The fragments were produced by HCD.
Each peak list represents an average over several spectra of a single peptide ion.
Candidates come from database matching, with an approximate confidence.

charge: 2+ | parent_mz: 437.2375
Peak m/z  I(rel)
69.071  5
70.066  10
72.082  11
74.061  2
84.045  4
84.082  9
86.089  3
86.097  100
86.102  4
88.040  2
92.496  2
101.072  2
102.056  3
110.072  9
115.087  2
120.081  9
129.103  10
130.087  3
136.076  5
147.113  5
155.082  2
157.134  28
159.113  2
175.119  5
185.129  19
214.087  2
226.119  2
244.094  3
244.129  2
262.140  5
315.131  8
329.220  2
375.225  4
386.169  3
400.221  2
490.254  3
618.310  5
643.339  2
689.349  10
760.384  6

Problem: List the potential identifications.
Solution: IAAGADIS(+27.99)K
How sure: almost certain, 99%
Not ruled out: none close

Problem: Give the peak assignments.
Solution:
ion	m/z
imm. K-NH3	84.082
imm. L/I	86.097
imm. D	88.040
y1-H2O	129.103
y1-NH3	130.087
y1	147.113
a2	157.134
b2	185.129
int(GAD)	244.094
y2-H2O	244.129
y2	262.140
int(AGAD)	315.131
y3	375.225
y4	490.254
y6	618.310
y7	689.349
y8	760.384

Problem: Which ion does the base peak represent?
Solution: Identity of m/z 86.097: imm. L/I - the immonium ion of leucine or isoleucine.

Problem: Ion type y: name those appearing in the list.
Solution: y1, y2, y3, y4, y6, y7 and y8.

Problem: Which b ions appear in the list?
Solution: b2.

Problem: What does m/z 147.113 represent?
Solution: The ion y1 accounts for m/z 147.113: the last residue (K), charge 1+.